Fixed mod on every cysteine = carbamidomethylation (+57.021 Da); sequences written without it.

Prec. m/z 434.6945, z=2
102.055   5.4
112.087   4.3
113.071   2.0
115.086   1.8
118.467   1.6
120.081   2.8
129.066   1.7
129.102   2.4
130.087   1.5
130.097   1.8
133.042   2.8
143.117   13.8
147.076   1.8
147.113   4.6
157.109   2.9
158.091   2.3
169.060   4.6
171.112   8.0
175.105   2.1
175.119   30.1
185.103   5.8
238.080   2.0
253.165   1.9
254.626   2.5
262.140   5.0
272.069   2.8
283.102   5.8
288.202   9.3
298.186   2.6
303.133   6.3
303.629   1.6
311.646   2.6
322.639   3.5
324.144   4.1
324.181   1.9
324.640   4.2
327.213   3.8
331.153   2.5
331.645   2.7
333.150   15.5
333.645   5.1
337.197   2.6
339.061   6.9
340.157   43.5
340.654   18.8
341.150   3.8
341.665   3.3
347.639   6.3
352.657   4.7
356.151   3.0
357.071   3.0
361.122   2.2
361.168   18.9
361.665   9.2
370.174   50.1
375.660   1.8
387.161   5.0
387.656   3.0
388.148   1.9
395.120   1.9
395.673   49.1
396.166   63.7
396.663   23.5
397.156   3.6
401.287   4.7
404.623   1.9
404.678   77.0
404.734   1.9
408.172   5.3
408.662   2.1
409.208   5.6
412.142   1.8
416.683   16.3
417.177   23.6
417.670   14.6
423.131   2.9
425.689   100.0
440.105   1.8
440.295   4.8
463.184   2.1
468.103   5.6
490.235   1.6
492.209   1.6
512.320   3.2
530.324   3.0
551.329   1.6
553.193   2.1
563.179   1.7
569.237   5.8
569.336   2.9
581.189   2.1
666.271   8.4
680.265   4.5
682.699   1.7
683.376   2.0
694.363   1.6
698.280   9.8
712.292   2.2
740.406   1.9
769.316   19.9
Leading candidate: VAECFDK
Chance of being right: 0.90
Mods: only the fixed ones | Formula: C37H57N9O13S | Cleavages seen: 6 of 6 | Protein: 4-hydroxy-3-methylbut-2-en-1-yl diphosphate synthase (ferredoxin), chloroplastic (AXG93_4874s1380, A0A176WGN2) | Location: 187-193 | Taxon: Marchantia polymorpha | Measured neutral mass: 867.374 Da | Order taken from the database: none
Assigned peaks: {"147.113": "y1", "262.140": "y2", "409.208": "y3", "569.237": "y4", "698.280": "y5", "769.316": "y6", "171.112": "b2", "129.102": "y1-H2O", "130.087": "y1-NH3", "680.265": "y5-H2O", "143.117": "a2", "425.689": "p-H2O^2", "423.131": "int CFD", "102.055": "imm(E)", "120.081": "imm(F)", "133.042": "imm(C(cam))"}

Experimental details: This sample is of Marchantia polymorpha origin. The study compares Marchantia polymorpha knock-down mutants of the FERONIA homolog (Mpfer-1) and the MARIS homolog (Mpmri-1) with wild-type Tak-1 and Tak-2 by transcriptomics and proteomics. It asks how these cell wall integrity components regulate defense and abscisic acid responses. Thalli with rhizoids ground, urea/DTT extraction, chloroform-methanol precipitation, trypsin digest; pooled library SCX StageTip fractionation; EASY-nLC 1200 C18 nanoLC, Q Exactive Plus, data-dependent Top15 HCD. Sample details: run type: fraction series; material: thallus with rhizoids; pooled conditions: Tak-1, Tak-2, Mpfer-1, Mpmri-1; extract: strong cation exchange fractionation; fraction: SCX fraction 5. The protease used was trypsin. Instrument: Q Exactive Plus, HCD.